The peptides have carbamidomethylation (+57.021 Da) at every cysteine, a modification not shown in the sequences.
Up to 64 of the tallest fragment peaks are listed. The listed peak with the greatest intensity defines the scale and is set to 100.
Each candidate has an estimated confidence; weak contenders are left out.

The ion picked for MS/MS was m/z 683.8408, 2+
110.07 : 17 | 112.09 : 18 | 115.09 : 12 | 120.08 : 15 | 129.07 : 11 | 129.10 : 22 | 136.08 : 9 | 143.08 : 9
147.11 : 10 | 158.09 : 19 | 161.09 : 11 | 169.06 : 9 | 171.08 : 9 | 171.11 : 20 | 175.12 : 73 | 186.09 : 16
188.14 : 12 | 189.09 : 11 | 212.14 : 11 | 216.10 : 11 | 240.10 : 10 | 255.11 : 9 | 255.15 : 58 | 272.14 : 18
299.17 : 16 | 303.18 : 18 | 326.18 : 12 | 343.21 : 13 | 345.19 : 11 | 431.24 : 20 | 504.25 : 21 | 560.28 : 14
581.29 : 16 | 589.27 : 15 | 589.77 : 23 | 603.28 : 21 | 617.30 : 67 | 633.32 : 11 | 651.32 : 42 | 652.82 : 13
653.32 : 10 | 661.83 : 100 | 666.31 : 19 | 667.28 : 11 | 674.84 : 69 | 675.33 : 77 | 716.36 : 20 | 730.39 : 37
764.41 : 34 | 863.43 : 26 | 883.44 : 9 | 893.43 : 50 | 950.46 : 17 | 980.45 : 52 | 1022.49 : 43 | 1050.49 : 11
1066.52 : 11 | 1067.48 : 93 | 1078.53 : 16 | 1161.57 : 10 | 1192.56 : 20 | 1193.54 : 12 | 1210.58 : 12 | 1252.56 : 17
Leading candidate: TSREEIFSQNR
Confidence: 0.99
Molecular formula: C56H91N19O21; Calculated mass: 1365.6637 Da; Error: +2.5 ppm; Cleavages seen: 9 of 10; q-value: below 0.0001; Taxon: Homo sapiens; Neutral mass: 1365.667 Da; Order not shown by the fragments: none
Peak assignments:
- 112.09: imm. R-NH3
- 120.08: imm. F
- 158.09: y(1)-NH3
- 161.09: a(2)
- 171.08: b(2)-H2O
- 175.12: y(1)
- 189.09: b(2)
- 216.10: internal SQ
- 272.14: y(2)-NH3
- 345.19: b(3)
- 504.25: y(4)
- 581.29: y(9)-NH3^2
- 603.28: b(5)
- 633.32: y(10)^2
- 651.32: y(5)
- 674.84: parent-H2O^2
- 675.33: parent-NH3^2
- 716.36: b(6)
- 764.41: y(6)
- 863.43: b(7)
- 950.46: b(8)
- 1022.49: y(8)
- 1078.53: b(9)
- 1161.57: y(9)-NH3
- 1192.56: b(10)

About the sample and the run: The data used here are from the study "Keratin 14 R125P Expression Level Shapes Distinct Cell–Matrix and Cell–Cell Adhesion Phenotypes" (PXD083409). The sample material stems from Homo sapiens. The sample: material: integrin adhesion complexes from keratinocytes; time: 72 h culture; extract: DTBP-crosslinked integrin adhesion complex isolation, in-gel trypsin digestion. The protease used was trypsin. MS/MS acquired on Q Exactive HF.